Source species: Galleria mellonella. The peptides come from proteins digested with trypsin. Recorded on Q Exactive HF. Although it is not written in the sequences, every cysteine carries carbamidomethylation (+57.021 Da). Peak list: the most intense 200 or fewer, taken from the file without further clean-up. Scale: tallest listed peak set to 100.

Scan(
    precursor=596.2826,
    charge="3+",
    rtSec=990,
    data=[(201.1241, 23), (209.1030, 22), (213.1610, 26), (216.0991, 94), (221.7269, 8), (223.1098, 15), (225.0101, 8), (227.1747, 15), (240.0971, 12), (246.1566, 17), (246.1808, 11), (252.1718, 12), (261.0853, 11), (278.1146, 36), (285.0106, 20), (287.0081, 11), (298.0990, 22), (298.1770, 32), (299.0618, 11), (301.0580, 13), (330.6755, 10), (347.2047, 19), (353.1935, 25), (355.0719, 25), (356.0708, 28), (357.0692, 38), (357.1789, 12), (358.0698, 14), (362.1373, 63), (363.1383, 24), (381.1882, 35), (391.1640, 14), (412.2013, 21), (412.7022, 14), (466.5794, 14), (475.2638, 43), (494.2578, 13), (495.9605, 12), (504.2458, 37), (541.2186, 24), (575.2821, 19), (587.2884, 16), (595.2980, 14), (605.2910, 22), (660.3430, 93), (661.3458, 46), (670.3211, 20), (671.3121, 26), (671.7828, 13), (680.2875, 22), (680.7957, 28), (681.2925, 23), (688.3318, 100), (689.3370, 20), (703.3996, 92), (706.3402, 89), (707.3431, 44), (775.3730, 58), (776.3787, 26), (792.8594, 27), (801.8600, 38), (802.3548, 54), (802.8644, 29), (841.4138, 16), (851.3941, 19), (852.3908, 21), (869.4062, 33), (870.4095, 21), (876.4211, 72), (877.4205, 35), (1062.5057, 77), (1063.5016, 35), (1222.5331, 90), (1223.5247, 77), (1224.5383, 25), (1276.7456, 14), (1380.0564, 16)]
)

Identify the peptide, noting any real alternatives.
#1 AITAAHCWTDGQQTAR | 0.99

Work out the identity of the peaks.
246.1566 is y2, 330.6755 is y6^2, 347.2047 is y3, 381.1882 is internal-TAAH, 475.2638 is y4, 660.3430 is y6, 661.3458 is y6 M+1, 671.7828 is y11-NH3^2, 775.3730 is y7, 776.3787 is y7 M+1, 792.8594 is y14-H2O^2, 801.8600 is y14^2, 802.3548 is y14^2 M+1, 876.4211 is y8, 877.4205 is y8 M+1, 1062.5057 is y9, 1063.5016 is y9 M+1, 1222.5331 is y10

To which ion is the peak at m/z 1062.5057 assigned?
m/z 1062.5057 = y9; the last 9 residues (WTDGQQTAR), charge 1+.

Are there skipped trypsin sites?
None.

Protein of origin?
Brachyurin-like (LOC113511502, A0A6J3C2C7), residues 88 to 103.